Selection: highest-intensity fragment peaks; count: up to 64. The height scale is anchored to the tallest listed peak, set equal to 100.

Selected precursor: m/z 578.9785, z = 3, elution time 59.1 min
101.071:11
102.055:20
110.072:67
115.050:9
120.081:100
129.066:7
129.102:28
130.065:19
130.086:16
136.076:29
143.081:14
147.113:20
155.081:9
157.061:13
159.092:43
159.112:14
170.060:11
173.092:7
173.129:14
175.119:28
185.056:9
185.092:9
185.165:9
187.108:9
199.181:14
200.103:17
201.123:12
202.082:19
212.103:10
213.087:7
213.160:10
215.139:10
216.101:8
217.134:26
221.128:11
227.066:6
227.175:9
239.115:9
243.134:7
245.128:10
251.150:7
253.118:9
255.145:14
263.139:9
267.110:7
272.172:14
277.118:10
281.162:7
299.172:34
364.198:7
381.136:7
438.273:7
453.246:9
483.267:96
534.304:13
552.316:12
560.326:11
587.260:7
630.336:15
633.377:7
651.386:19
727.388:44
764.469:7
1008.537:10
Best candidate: ITHTVVLEDPFPNPR, secure
Calculated mass: 1733.9101 Da | Error: +2.1 ppm | Intensity explained: 57% | Cleavages seen: 10 of 14 | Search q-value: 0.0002 | Protein: Peptidyl-prolyl cis-trans isomerase (Ppil4, Q9XYZ6) | Species: Drosophila melanogaster | Measured neutral mass: 1733.914 Da | Residues the ladder does not order: I1-T2, H3-T4, E8-D9, P12-N13
Ion assignments: 102.055: imm E; 110.072: imm H; 120.081: imm F; 173.129: int(TV-CO); 175.119: y1; 185.092: int(DP-CO); 185.165: int(VL-CO); 201.123: int(TV); 212.103: int(PN); 213.087: int(DP); 213.160: int(VL); 215.139: b2; 217.134: int(PF-CO); 239.115: int(TH); 243.134: int(LE); 245.128: int(PF); 255.145: y2-NH3; 272.172: y2; 364.198: y6++; 453.246: b4; 483.267: y4; 534.304: b5-H2O; 552.316: b5; 630.336: y5; 633.377: b6-H2O; 651.386: b6; 727.388: y6; 764.469: b7; 1008.537: b9

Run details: Sample source (organism): Drosophila melanogaster. For digestion, trypsin was used. Instrument = Q Exactive; fragmentation = HCD.